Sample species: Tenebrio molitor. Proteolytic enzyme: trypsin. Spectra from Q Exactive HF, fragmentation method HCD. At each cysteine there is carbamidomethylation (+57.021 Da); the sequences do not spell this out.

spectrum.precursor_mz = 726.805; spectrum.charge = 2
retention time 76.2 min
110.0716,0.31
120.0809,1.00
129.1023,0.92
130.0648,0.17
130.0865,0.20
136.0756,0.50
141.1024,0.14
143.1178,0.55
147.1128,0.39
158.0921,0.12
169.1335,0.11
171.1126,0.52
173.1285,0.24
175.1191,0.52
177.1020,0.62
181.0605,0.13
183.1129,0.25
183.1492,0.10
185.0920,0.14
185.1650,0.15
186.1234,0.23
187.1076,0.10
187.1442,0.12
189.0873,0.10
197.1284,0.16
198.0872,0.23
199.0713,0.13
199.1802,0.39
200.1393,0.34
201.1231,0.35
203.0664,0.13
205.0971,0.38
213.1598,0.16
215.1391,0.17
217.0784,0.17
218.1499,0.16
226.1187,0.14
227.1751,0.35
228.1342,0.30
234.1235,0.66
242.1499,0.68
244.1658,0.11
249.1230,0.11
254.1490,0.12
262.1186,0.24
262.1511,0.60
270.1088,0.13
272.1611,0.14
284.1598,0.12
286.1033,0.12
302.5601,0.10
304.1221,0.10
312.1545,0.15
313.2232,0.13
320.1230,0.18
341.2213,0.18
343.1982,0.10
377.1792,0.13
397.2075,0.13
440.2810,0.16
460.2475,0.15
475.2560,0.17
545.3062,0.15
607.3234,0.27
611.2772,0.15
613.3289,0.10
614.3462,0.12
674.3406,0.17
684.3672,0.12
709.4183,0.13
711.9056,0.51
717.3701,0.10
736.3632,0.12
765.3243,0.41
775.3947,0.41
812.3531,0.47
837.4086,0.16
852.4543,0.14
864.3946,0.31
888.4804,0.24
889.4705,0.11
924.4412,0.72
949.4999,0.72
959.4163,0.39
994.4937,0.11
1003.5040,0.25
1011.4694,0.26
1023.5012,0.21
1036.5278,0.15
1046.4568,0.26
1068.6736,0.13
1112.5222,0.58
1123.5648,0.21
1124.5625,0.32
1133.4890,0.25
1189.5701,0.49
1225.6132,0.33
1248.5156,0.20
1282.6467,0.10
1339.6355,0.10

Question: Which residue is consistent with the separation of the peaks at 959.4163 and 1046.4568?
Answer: Difference 87.0405, in line with serine (S) (residue mass 87.0320).

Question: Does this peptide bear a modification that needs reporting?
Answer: Negative.

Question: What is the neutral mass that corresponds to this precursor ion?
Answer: Neutral mass = 2 × (m/z − 1.00728) = 1451.595 Da.

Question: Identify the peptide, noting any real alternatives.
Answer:
#1 GFDSSFSNSFDSR | 99%

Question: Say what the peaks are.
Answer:
175.1191	y_1
262.1511	y_2
377.1792	y_3
611.2772	y_5
812.3531	y_7
959.4163	y_8
1046.4568	y_9
1133.4890	y_10
1248.5156	y_11
205.0971	b_2
320.1230	b_3
158.0921	y_1-NH3
177.1020	a_2
120.0809	immonium F

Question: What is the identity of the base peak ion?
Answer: m/z 120.0809, ion immonium F, the immonium ion of phenylalanine.